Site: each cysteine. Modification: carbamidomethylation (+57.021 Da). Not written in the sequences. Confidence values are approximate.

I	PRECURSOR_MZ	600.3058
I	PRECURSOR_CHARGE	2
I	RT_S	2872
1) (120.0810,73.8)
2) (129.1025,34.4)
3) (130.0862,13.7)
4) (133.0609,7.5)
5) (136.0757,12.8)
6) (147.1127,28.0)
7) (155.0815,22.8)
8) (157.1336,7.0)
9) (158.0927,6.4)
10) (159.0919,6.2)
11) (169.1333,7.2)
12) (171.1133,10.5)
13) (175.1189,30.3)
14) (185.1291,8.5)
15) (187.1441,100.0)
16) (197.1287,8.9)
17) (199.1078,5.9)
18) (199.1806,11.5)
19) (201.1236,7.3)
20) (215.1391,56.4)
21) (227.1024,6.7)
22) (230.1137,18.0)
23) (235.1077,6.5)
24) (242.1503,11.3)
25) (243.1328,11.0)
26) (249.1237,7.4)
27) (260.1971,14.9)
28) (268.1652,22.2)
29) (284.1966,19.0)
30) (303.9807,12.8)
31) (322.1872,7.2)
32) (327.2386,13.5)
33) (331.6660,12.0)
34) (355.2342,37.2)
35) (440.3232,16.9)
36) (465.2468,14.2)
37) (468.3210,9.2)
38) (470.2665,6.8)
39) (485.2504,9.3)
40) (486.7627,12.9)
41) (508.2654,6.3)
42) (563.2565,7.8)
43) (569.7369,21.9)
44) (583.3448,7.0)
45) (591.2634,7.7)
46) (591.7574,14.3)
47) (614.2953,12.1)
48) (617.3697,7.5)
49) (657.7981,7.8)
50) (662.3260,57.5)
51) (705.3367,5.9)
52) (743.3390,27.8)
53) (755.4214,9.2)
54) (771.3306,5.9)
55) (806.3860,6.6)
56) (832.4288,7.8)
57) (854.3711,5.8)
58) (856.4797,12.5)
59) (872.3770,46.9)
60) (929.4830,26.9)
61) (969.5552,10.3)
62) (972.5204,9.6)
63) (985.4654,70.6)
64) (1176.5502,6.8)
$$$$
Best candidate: TLLEEEYFR
Confidence in the match: 0.99
Modified residues: none; Calculated monoisotopic mass: 1198.5870 Da; Bonds covered: 7 of 8; Organism: Homo sapiens; Measured neutral mass: 1198.597 Da; Order not shown by the fragments: T1-L2
Matched peaks: 175.1189 y1 +R; 322.1872 y2 +F; 485.2504 y3 +Y; 614.2953 y4 +E; 743.3390 y5 +E; 872.3770 y6 +E; 985.4654 y7 +L; 215.1391 b2 +TL; 158.0927 y1-NH3; 854.3711 y6-H2O; 197.1287 b2-H2O; 187.1441 a2; 243.1328 internal LE; 120.0810 imm F; 136.0757 imm Y

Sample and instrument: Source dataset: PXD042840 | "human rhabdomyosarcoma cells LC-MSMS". Taxonomy: Homo sapiens. Experimental condition: strain: RD cell line; EV-A71 strain H; material: cells; medium: DMEM with 2% FBS; treatment: EV-A71 infection + Pien Tze Huang; dose: 20 µg/mL Pien Tze Huang; MOI 0.01; time: 24 h. The peptides result from digestion with trypsin. Peptides were fragmented with HCD and the spectra were recorded on Q Exactive HF.